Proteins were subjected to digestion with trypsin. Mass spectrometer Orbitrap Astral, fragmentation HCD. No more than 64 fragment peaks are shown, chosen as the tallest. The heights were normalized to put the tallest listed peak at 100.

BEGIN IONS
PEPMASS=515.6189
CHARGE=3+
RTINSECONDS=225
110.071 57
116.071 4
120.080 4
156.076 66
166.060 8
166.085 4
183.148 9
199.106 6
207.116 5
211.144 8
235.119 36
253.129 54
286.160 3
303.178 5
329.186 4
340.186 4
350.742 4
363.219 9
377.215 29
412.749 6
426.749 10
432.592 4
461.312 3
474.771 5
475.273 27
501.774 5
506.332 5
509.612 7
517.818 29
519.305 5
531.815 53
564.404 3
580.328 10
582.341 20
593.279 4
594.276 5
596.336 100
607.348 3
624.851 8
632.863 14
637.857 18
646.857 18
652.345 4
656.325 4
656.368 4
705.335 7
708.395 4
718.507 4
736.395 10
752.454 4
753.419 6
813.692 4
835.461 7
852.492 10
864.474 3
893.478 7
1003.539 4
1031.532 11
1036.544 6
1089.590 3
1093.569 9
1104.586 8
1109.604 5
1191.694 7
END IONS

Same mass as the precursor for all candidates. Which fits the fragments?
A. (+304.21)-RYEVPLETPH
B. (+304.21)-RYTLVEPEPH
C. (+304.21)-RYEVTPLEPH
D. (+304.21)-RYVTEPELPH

Option A, (+304.21)-RYEVPLETPH. Series b and y, matched ions: 11 for A, 6 for B, 9 for C and 5 for D.

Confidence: 0.99
Fragment matches:
110.071,H immonium
156.076,y1
183.148,internal PL-28
199.106,internal TP
211.144,internal PL
235.119,y2-18
253.129,y2
340.186,internal PLE
377.215,b3^2+
426.749,b4^2+
461.312,b1
475.273,b5^2+
509.612,prec-18^3+
531.815,b6^2+
596.336,b7^2+
607.348,b2-17
637.857,b8-18^2+
646.857,b8^2+
736.395,b3-17
753.419,b3
835.461,b4-17
852.492,b4